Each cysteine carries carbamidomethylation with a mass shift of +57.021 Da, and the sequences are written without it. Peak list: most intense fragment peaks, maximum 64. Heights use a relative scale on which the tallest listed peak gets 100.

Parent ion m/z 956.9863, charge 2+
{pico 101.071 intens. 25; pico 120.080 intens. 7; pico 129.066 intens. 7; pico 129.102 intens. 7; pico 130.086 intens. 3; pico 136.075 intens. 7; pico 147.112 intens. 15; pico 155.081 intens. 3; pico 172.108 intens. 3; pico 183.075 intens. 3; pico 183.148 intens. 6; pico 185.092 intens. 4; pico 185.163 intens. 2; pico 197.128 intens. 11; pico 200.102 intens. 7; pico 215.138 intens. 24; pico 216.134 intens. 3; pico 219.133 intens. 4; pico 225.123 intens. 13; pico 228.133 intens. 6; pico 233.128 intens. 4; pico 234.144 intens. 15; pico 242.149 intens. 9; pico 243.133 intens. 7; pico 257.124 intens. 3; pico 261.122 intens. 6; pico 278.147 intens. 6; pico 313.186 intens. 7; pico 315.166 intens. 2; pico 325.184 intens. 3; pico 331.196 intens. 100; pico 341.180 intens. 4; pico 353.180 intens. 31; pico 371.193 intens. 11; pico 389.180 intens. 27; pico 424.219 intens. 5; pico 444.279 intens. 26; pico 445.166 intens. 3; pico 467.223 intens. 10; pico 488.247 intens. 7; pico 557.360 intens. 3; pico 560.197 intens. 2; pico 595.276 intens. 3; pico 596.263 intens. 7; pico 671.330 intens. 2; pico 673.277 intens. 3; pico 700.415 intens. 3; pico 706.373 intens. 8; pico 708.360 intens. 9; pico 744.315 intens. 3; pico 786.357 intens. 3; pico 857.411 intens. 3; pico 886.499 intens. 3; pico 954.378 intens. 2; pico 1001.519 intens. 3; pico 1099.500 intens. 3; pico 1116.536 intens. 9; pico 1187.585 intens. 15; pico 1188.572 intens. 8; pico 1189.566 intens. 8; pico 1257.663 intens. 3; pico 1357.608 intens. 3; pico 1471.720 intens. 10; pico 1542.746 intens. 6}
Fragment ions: 101.07 [immonium Q] | 129.07 [internal AG] | 129.10 [y1-H2O+] | 130.09 [y1-NH3+] | 147.11 [y1+] | 172.11 [internal QA-CO] | 185.09 [internal PS] | 200.10 [internal QA] | 215.14 [a2+] | 216.13 [y2-H2O+] | 225.12 [b2-H2O+] | 228.13 [internal NL] | 234.14 [y2+] | 242.15 [internal IQ] | 243.13 [b2+] | 257.12 [internal QAG] | 313.19 [y3-H2O+] | 331.20 [y3+] | 353.18 [b3-H2O+] | 371.19 [b3+] | 424.22 [b4-H2O+] | 444.28 [y4+] | 445.17 [internal DWE[Methyl]] | 557.36 [y5+] | 560.20 [internal DDWE[Methyl]] | 595.28 [b6-H2O+] | 596.26 [b6-NH3+] | 700.42 [y6+] | 708.36 [b7-H2O+] | 886.50 [y7+] | 1001.52 [y8+] | 1116.54 [y9+] | 1187.59 [y10+] | 1471.72 [y13+]
Suggested sequence: EIQAGNLADDWE[Methyl]LLPSK
Probability correct: 90%
Also possible: none close
Modified residues: methylation on E12 | Formula: C85H133N21O29 | Theoretical neutral mass: 1911.9578 Da | Intensity explained: 70% | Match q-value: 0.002 | Taxon: Dictyostelium discoideum | Measured neutral mass: 1911.958 Da | Stretches of unproven order: E1-I2, G5-L7

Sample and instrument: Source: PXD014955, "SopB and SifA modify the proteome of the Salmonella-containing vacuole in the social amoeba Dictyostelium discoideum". Species in the dataset: Dictyostelium discoideum and Salmonella enterica subsp. enterica serovar Typhimurium str. 14028S. The sample: fraction: gel slice 5. Peptides were generated by digestion with trypsin. The peptide ions were fragmented by HCD; the mass spectrometer was Q Exactive.